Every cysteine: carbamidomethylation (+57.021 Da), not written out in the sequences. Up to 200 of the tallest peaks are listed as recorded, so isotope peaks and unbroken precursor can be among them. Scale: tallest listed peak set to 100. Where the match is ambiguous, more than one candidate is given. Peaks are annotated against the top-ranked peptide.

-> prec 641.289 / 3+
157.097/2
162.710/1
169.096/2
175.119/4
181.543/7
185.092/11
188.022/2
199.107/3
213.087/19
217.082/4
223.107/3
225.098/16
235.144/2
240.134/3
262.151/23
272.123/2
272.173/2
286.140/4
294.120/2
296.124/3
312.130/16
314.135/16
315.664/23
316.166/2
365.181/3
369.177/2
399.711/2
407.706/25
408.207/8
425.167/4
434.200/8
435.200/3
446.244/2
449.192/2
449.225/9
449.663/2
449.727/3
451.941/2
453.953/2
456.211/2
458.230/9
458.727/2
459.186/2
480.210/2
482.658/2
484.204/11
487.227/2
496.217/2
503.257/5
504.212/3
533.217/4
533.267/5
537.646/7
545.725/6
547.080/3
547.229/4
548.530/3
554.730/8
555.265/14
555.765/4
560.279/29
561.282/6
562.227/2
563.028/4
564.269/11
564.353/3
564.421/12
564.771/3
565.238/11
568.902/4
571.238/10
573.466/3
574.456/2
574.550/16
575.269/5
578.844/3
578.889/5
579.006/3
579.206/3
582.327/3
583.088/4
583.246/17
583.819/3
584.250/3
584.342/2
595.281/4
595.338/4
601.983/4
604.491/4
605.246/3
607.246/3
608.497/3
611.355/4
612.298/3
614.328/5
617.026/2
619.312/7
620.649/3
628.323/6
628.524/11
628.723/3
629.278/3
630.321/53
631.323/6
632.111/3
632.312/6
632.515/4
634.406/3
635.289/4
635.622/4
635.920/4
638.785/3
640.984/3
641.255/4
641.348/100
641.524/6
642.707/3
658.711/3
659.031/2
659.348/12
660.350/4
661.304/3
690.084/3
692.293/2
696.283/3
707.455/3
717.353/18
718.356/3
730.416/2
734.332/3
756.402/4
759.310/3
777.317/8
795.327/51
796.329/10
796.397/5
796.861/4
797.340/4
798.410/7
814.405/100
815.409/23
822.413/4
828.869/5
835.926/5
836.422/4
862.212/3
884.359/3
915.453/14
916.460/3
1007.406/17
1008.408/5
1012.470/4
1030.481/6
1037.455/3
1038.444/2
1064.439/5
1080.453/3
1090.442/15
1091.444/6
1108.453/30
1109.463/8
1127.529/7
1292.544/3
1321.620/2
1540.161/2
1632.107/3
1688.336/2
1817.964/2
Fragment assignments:
- y1 +R, 175.12
- y2 +S, 262.15
- y4 +GD, 434.20
- y5 +V, 533.27
- y6 +P, 630.32
- y6^2, 315.66
- y7 +S, 717.35
- y8 +P, 814.41
- y8^2, 407.71
- y9 +T, 915.45
- y9^2, 458.23
- y10 +D, 1030.48
- y11 +P, 1127.53
- y11^2, 564.27
- b2 +SH, 225.10
- b3 +S, 312.13
- b5 +PS, 496.22
- b6 +S, 583.25
- b8 +PD, 795.33
- b10 +PD, 1007.41
- b10^2, 504.21
- b11 +T, 1108.45
- b11^2, 554.73
- b13 +PS, 1292.54
- y8-H2O, 796.40
- y9-H2O^2, 449.23
- y10-H2O, 1012.47
- y11-H2O^2, 555.27
- y13-H2O^2, 661.30
- y16-H2O^2, 796.86
- b3-H2O, 294.12
- b6-H2O, 565.24
- b8-H2O, 777.32
- b11-H2O, 1090.44
- b11-H2O^2, 545.73
- a11, 1080.45
- parent-H2O^3, 635.29
- int VG, 157.10
- int SP, 185.09
- int TP, 199.11
- int PD, 213.09
- int DT, 217.08
- int SPS, 272.12
- int TPS, 286.14
- int PDT-H2O, 296.12
- int PDT, 314.14
- int PSSP, 369.18
- int PDPD, 425.17
- int PVGDS, 456.21
- int PSSPD, 484.20
- y6^2 isotope, 316.17
- y8^2 isotope, 408.21
- y4 isotope, 435.20
- y9-H2O^2 isotope, 449.73
- y9^2 isotope, 458.73
- y11-H2O^2 isotope, 555.77
- y11^2 isotope, 564.77
- b6 isotope, 584.25
- y6 isotope, 631.32
- parent-H2O^3 isotope, 635.62
- y7 isotope, 718.36
- b8 isotope, 796.33
- y8 isotope, 815.41
- y9 isotope, 916.46
- b10 isotope, 1008.41
- b11-H2O isotope, 1091.44
- b11 isotope, 1109.46
First choice: SHSPSSPDPDTPSPVGDSR
Certainty: 0.99
Matched intensity: 59%
From protein: Stromal interaction molecule 1 (STIM1, Q13586)
Location: 616-634
Precursor neutral mass: 1920.845 Da

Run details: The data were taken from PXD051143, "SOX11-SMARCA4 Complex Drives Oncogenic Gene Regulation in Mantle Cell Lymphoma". Sample: Homo sapiens. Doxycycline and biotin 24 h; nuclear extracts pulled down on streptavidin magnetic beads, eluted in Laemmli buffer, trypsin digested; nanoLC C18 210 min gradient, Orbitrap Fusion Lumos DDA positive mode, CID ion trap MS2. The sample: strain: JVM2; material: nuclear protein extract; genotype: BioID2 only (control); treatment: doxycycline 0.1 ug/mL and biotin 50 uM; time: 24 h; extract: streptavidin pull-down of biotinylated proteins. The proteins were cleaved with trypsin. These are HCD spectra acquired on Orbitrap Fusion Lumos.